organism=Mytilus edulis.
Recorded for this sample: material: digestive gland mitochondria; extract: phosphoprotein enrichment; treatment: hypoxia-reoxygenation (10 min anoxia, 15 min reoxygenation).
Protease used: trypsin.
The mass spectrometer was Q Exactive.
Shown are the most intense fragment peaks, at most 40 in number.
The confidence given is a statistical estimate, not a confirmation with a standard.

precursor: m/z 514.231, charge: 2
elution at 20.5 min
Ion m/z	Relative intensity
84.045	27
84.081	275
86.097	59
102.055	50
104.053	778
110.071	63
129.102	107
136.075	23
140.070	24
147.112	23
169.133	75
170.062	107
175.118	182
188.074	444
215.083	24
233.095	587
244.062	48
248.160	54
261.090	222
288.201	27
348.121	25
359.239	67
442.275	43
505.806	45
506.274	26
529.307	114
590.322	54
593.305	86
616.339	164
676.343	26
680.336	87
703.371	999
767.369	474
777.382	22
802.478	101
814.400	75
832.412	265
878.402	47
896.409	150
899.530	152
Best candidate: MESSSM(ox)ALR
Reliability: near certain, 99%
Modified residues: oxidation on M6; Molecular formula: C39H70N12O16S2; Bonds covered: 8 of 8; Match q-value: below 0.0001; Taxon: Mytilus edulis; Observed mass: 1026.447 Da
Marked peaks:
- y7-CH4SO+, 703.371
- Imm-M, 104.053
- a2+, 233.095
- y7+, 767.369
- y8-CH4SO+, 832.412
- b2+, 261.090
- y1+, 175.118
- y6-CH4SO+, 616.339
- y8+, 896.409
- y5-CH4SO+, 529.307
- y6+, 680.336
- y5+, 593.305
- y3+, 359.239
- Imm-L/I, 86.097
- Imm-E, 102.055
- y8-H2O+, 878.402
- y4-CH4SO+, 442.275
- Imm-E-H2O, 84.045
- y2+, 288.201
- y4+, 506.274
- b3+, 348.121